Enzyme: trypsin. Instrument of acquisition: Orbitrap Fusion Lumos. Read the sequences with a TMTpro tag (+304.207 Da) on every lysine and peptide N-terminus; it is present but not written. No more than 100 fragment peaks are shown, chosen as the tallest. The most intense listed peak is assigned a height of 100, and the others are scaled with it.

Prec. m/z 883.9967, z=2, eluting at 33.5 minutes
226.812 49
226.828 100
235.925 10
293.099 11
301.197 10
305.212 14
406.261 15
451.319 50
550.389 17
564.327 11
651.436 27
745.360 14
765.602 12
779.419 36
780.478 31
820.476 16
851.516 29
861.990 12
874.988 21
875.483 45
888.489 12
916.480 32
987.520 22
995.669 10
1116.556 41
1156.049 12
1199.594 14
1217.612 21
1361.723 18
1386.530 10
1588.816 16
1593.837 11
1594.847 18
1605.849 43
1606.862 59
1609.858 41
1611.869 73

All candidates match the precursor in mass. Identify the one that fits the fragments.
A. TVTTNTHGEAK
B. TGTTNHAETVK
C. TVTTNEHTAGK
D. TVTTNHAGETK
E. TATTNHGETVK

B, sequence TGTTNHAETVK. Matched b and y ions stand at 3 for A, 13 for B, 3 for C, 3 for D and 9 for E.

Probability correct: 99%
Ion assignments: 451.319 = y1 | 550.389 = y2 | 651.436 = y3 | 780.478 = y4 | 851.516 = y5 | 1361.723 = y10 | 406.261 = b1 | 564.327 = b3 | 779.419 = b5 | 916.480 = b6 | 987.520 = b7 | 1116.556 = b8 | 1217.612 = b9 | 1199.594 = b9-H2O | 888.489 = a6 | 874.988 = prec-H2O++ | 875.483 = prec-NH3++ | 305.212 = cleaved tag